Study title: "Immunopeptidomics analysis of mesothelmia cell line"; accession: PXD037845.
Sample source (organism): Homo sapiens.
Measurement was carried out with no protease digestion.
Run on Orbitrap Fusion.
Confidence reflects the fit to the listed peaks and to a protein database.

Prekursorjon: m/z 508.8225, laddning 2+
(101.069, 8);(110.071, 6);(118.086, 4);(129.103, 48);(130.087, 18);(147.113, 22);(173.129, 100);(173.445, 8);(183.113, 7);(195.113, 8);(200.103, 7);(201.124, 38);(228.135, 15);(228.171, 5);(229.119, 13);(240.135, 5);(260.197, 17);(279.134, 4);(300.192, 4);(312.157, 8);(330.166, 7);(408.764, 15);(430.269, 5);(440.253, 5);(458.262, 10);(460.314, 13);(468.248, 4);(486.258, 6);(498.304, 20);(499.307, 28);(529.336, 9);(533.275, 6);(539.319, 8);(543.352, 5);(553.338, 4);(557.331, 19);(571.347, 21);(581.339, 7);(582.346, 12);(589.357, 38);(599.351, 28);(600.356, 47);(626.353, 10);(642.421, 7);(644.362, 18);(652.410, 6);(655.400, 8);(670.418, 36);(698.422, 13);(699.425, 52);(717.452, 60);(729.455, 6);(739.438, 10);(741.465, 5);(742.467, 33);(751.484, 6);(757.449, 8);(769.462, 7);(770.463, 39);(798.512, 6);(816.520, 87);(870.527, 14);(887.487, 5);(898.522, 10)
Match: LDLKSSLLK (75%); or KEVLSSILK (10%)
Precursor neutral mass: 1015.630 Da
Fragment ions, assuming the first:
129.103  y1-H2O
130.087  y1-NH3
147.113  y1
201.124  a2
229.119  b2
260.197  y2
460.314  y4
529.336  y5-H2O
539.319  b5-H2O
557.331  b5
626.353  b6-H2O
644.362  b6
729.455  a7
739.438  b7-H2O
757.449  b7
870.527  b8
Looks chimeric with: RIIDTVAQV, 2+, precursor 507.80. Ions: y1 118.086, b4 498.304, b5 599.351, b6 698.422, b7 769.462